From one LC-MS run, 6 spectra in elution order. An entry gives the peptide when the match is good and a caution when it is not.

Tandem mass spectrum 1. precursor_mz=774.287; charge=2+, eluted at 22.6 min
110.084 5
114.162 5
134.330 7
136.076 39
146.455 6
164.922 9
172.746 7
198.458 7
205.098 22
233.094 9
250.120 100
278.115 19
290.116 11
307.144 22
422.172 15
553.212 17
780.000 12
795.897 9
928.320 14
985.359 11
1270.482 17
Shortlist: no confident match

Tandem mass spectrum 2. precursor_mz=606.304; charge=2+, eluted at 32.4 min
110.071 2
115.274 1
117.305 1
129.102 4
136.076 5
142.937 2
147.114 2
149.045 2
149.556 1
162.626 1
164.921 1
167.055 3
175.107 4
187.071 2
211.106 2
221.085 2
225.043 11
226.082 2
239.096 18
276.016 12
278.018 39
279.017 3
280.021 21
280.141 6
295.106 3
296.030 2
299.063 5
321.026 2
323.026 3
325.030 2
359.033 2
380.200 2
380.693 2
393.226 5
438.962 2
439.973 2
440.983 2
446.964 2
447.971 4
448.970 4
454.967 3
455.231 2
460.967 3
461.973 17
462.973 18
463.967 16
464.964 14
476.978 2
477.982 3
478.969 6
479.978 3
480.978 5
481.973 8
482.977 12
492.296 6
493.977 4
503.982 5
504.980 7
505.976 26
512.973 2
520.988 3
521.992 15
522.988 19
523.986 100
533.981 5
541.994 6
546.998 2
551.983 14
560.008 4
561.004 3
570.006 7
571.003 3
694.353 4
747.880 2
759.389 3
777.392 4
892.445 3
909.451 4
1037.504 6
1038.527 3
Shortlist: {"AAHLVDSTNQVG": 0.80}
Fragment matches: imm H 110.071; y2+ 175.107; b3+ 280.141; b4+ 393.226; b9++ 455.231; b5+ 492.296; b7+ 694.353; b8-H2O+ 777.392; b9+ 909.451; b10+ 1037.504

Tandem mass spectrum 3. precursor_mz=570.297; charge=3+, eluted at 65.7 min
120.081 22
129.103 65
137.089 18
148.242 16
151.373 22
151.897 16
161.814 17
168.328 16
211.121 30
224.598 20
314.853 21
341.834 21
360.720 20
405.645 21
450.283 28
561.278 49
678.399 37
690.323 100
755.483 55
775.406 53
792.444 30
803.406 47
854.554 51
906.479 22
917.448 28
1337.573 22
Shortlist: {"(cam)-ARFEELNNDLFRK": 0.45, "ARFE(cam)ELNNDLFRK": 0.20}
Same sequence; the site is what is uncertain.
Fragment matches under the best match: imm F 120.081; y1-H2O+ 129.103; y3+ 450.283; b4+ 561.278; y5+ 678.399; b5+ 690.323; y6-NH3+ 775.406; y6+ 792.444; b6+ 803.406; y7+ 906.479; b7+ 917.448

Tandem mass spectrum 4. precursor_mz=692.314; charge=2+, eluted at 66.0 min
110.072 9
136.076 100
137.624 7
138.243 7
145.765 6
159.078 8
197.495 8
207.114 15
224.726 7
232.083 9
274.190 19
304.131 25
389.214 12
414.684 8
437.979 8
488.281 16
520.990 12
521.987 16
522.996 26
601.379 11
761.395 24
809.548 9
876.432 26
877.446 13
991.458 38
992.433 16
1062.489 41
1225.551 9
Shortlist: {"GTYADDC(cam)LVDRV": 0.99}
Residues whose order the peaks leave open: G1-T2, C7-L8, R11-V12
Fragment matches: imm Y 136.076; b2+ 159.078; y2+ 274.190; b3-H2O+ 304.131; y3+ 389.214; y4+ 488.281; y6+ 761.395; y7+ 876.432; y8+ 991.458; y9+ 1062.489; y10+ 1225.551

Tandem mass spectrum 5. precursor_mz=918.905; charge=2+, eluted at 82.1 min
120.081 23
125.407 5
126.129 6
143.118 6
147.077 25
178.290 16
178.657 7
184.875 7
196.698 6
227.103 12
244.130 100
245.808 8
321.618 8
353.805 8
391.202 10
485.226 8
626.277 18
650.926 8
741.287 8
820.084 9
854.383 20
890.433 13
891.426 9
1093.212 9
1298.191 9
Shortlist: {"IC(cam)TNHLDPTSC(cam)FFPQ": 0.90}
Residues whose order the peaks leave open: I1-H5, L6-D7, P8-F12
Fragment matches: imm F 120.081; y1+ 147.077; y2-NH3+ 227.103; y2+ 244.130; y3+ 391.202; b5+ 626.277; b7+ 854.383

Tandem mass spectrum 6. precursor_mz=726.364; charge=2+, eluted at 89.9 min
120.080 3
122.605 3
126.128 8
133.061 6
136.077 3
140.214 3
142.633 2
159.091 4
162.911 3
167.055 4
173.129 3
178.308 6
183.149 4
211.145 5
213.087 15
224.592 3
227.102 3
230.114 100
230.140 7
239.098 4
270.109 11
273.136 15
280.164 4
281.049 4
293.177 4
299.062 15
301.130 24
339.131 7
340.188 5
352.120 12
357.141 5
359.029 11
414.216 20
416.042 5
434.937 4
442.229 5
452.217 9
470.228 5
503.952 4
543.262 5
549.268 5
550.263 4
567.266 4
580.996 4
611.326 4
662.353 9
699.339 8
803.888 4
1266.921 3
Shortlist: {"NWLEPLPDGSLPN": 0.99}
Residues whose order the peaks leave open: N1-W2, P5-L6, P7-L11
Fragment matches: y1+ 133.061; imm W 159.091; internal PL-CO 183.149; internal PL 211.145; y2-NH3+ 213.087; internal EP 227.102; y2+ 230.114; internal PDG 270.109; a2+ 273.136; b2+ 301.130; internal LEP 340.188; internal PDGS 357.141; b3+ 414.216; y5-NH3+ 470.228; b4+ 543.262; y7+ 699.339

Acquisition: Taxon: Arabidopsis thaliana. Digestion enzyme: trypsin. Instrument: Orbitrap Fusion Lumos; fragmentation: HCD.